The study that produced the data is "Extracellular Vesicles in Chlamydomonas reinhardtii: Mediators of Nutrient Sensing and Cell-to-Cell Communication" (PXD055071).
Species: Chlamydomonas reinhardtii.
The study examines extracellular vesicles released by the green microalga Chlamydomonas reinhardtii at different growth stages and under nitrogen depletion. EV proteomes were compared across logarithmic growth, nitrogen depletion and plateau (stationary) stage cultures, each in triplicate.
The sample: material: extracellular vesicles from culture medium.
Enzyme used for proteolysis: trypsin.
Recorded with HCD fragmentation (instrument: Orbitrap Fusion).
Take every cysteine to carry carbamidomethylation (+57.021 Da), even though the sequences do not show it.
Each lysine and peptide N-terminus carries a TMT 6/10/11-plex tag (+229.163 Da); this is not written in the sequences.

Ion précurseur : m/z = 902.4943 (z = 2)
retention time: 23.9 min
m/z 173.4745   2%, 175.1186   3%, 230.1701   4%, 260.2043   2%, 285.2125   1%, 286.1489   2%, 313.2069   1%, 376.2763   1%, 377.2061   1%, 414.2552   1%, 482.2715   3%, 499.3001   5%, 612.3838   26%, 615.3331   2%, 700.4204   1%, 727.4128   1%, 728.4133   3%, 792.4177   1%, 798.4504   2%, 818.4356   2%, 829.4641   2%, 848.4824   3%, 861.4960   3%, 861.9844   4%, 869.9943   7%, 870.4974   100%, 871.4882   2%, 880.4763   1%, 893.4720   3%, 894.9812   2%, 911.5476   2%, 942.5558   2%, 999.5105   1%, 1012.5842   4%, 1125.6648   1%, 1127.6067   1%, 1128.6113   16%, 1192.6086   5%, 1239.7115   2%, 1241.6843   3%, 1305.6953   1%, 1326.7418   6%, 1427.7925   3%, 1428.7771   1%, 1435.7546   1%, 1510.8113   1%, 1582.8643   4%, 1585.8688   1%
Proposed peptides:
1. M[Oxidation]TSNITIADIPVQR (almost certain)
Elemental formula: C74[13C]4H135N20[15N]O25S
Calculated mass: 1802.9763 Da
Mass error: -1.3 ppm
Explained intensity: 80%
Observed mass: 1802.974 Da
Residues the ladder does not order: P11-Q13
Interpreted peaks:
mz,ion
175.1186,y1
230.1701,cleaved tag
286.1489,y2-NH3
377.2061,b1
414.2552,b2-CH4SO
482.2715,y4-NH3
499.3001,y4
612.3838,y5
615.3331,b4-CH4SO
727.4128,y6
728.4133,b5-CH4SO
792.4177,b5
798.4504,y7
829.4641,b6-CH4SO
870.4974,parent-CH4SO(2+)
893.4720,b6
942.5558,b7-CH4SO
1012.5842,y9
1125.6648,y10
1128.6113,b9-CH4SO
1192.6086,b9
1239.7115,y11
1305.6953,b10
1326.7418,y12
1427.7925,y13